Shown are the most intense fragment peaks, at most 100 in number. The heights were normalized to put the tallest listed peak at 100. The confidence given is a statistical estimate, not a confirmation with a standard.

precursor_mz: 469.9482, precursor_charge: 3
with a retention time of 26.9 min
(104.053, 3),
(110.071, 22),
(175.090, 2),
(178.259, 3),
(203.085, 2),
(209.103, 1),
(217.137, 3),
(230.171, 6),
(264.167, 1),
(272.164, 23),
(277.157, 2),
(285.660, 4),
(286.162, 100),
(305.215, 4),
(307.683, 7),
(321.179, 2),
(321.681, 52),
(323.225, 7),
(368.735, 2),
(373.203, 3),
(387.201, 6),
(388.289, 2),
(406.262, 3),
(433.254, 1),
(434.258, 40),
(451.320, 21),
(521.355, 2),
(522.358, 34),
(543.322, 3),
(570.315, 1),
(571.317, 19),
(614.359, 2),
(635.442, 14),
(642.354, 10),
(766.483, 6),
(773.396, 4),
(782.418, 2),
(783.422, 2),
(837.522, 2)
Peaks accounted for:
- y1 +K[TMTpro], 451.320
- y2 +A, 522.358
- y3 +L, 635.442
- y4 +M, 766.483
- y5 +A, 837.522
- b1 +[TMTpro]-E, 434.258
- b2 +H, 571.317
- b2 2+, 286.162
- b3 +A, 642.354
- b3 2+, 321.681
- b4 +M, 773.396
- b4 2+, 387.201
- b2-H2O 2+, 277.157
- a1, 406.262
- a2, 543.322
- a3, 614.359
- internal-AM-CO, 175.090
- internal-AM, 203.085
- internal-HA, 209.103
- imm(M), 104.053
- imm(H), 110.071
- cleaved tag, 305.215
Interpretation: [TMTpro]-EHAMLAK[TMTpro]
Probability correct: 99%
Could also be: none
Mods: a TMTpro tag on the N-terminus and a TMTpro tag on K7 | Molecular formula: C50[13C]14H108N12[15N]4O16S | Precursor mass error: +1.9 ppm | Intensity explained: 83% | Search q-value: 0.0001 | Measured neutral mass: 1406.823 Da | Residues whose order the peaks leave open: none

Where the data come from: Source organism: Mus musculus. Sample details: material: heart. Peptides were generated by digestion with trypsin. Acquired on Orbitrap Fusion Lumos with HCD.